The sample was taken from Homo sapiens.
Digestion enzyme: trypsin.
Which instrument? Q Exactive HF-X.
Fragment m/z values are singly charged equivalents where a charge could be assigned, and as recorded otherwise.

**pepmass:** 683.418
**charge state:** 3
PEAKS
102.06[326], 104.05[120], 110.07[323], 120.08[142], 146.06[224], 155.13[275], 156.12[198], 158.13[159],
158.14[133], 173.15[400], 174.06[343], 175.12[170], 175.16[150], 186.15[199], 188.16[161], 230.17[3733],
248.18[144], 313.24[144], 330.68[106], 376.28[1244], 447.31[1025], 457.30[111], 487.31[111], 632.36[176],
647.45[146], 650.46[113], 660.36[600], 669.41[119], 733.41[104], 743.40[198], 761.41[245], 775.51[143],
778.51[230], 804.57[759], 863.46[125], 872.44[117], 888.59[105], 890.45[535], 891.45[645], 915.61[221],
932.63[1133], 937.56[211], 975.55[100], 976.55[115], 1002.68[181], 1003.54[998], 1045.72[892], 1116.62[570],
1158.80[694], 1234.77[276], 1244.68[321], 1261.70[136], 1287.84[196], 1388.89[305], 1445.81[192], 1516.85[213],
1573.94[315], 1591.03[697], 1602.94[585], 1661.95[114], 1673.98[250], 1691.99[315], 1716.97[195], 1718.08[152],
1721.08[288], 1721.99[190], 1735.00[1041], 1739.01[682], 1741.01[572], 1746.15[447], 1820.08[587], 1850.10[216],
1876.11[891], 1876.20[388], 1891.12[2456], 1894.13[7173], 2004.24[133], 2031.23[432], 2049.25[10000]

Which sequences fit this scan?
#1 (+42.01)-MEK(+229.16)TELIQK(+229.16)AK(+229.16) [high, 99%]

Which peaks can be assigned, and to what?
230.17 = cleaved tag, 376.28 = y1, 932.63 = y4, 447.31 = y2, 1003.54 = b6, 1045.72 = y5, 804.57 = y3, 1158.80 = y6, 660.36 = b3, 1116.62 = b7, 890.45 = b5, 1746.15 = y9, 174.06 = b1, 102.06 = immonium E, 1244.68 = b8, 1388.89 = y8, 761.41 = b4, 146.06 = a1, 915.61 = y4-NH3, 743.40 = b4-H2O, 1287.84 = y7, 632.36 = a3, 104.05 = immonium M, 872.44 = b5-H2O, 976.55 = a6 13C, 330.68 = b3++, 733.41 = a4, 975.55 = a6